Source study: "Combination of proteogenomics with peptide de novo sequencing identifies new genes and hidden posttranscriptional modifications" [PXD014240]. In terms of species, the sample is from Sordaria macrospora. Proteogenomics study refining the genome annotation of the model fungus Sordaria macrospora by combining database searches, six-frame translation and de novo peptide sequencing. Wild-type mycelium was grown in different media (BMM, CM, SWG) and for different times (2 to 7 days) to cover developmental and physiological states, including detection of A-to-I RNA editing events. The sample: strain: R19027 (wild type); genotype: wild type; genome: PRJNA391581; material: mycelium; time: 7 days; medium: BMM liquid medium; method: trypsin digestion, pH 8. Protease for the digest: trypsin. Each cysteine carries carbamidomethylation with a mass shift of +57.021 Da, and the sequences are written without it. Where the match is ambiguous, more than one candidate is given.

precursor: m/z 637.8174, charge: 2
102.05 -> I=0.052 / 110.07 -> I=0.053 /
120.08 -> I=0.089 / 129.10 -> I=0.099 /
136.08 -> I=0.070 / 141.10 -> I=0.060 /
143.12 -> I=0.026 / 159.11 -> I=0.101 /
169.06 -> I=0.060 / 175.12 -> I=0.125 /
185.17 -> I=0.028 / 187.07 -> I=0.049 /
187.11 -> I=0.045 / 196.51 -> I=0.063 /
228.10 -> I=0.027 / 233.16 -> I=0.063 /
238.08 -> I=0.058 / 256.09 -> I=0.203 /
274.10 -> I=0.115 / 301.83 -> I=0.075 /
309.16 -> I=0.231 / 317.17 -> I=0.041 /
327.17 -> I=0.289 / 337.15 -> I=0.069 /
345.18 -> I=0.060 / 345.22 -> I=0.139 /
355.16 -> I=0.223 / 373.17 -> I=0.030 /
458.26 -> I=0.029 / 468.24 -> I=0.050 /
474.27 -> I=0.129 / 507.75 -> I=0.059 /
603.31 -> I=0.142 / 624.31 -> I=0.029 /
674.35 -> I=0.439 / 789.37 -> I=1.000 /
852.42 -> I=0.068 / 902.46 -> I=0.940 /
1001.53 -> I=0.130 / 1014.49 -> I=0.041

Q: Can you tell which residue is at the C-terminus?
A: Arginine [R].

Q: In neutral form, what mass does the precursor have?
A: First m/z − 1.00728, then × 2: 1273.620 Da.

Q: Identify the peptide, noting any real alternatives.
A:
* EGSVLDAEEGIR - firm, 99%

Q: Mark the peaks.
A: a1 102.05, int(SV-CO) 159.11, b2-H2O 169.06, y1 175.12, b2 187.07, int(SV) 187.11, b3-H2O 256.09, b3 274.10, a4 345.18, y3 345.22, b4-H2O 355.16, b4 373.17, b5-H2O 468.24, y4 474.27, y5 603.31, y6 674.35, y7 789.37, y8 902.46, y9 1001.53

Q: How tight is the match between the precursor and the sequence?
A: The calculated value is m/z 637.8148, and the resulting error is +4.1 ppm.

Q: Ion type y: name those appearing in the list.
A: y1, y3, y4, y5, y6, y7, y8 and y9.